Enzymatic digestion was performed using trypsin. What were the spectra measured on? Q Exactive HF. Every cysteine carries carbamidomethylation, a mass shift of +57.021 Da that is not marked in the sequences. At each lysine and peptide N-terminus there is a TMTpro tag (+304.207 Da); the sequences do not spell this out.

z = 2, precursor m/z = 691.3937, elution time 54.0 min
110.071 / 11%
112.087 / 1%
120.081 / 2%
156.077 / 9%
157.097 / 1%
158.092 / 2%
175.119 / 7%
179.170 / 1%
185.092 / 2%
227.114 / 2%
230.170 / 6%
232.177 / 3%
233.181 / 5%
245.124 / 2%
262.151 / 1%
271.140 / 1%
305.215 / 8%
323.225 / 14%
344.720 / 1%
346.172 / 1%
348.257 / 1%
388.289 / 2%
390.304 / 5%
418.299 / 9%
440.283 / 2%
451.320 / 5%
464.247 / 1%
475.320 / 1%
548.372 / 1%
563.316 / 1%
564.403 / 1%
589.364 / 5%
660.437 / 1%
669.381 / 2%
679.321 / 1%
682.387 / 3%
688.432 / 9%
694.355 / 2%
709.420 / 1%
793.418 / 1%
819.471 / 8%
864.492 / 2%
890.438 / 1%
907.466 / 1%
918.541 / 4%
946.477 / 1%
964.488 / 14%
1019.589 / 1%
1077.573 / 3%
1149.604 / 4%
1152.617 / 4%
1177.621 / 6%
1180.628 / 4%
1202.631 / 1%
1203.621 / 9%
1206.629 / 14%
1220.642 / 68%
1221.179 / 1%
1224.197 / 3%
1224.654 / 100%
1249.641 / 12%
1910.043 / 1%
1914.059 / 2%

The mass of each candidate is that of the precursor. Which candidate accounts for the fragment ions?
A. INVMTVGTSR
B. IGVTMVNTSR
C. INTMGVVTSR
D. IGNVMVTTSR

Best fit: D

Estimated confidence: confident
Ions assigned: 964.488 y9; 418.299 b1; 688.432 b4; 819.471 b5; 305.215 tag ion; 175.119 y1; 390.304 a1; 589.364 b3; 918.541 b6; 682.387 prec-H2O^2; 694.355 y6; 245.124 y2-NH3; 158.092 y1-NH3; 907.466 y8; 793.418 y7; 890.438 y8-NH3; 946.477 y9-H2O; 262.151 y2; 1019.589 b7; 346.172 y3-NH3; 112.087 imm(R-NH3); 464.247 y4; 563.316 y5; 660.437 a4; 475.320 b2; 271.140 internal GNV